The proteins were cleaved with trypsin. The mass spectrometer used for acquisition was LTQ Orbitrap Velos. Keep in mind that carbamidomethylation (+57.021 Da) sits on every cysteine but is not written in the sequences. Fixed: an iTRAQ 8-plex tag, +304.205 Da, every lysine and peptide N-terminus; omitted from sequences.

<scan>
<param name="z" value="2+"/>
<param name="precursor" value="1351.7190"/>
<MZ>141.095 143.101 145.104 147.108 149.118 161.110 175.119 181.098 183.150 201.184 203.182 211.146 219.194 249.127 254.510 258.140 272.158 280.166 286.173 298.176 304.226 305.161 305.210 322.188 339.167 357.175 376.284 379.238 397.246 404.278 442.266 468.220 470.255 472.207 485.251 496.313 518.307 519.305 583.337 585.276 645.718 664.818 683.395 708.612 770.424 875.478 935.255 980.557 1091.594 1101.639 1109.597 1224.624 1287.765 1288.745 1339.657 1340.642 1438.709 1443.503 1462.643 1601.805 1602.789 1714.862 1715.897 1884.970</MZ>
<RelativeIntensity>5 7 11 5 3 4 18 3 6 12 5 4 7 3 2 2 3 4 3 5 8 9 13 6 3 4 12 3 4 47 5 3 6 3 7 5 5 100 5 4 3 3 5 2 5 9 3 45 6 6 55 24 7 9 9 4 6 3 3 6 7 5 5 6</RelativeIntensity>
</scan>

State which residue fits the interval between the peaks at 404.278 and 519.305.
The difference is 115.027, which corresponds to aspartate (D), residue mass 115.027.

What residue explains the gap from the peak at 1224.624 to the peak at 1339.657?
Difference 115.033, in line with aspartate (D) (residue mass 115.027).

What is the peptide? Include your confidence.
VDPTTGILYVDDEPISVVYFR
Estimated probability: 0.99
Could also be: nothing close

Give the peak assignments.
175.119 [y1+], 322.188 [y2+], 485.251 [y3+], 683.395 [y5+], 770.424 [y6+], 980.557 [y8+], 1109.597 [y9+], 1224.624 [y10+], 1339.657 [y11+], 1438.709 [y12+], 1601.805 [y13+], 1714.862 [y14+], 1884.970 [y16+], 404.278 [b1+], 519.305 [b2+], 875.478 [b6+], 1101.639 [b8+], 305.161 [y2-NH3+], 468.220 [y3-NH3+], 1091.594 [y9-H2O+], 376.284 [a1+], 183.150 [PI-CO internal], 211.146 [PI internal], 272.158 [TGI internal], 280.166 [PIS-H2O internal], 298.176 [PIS internal], 357.175 [PTTG internal], 397.246 [PISV internal], 496.313 [PISVV internal], 305.210 [tag ion]

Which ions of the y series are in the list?
y1, y2, y3, y5, y6, y8, y9, y10, y11, y12, y13, y14 and y16.

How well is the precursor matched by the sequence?
+2.8 ppm, based on a calculated m/z of 1351.7152.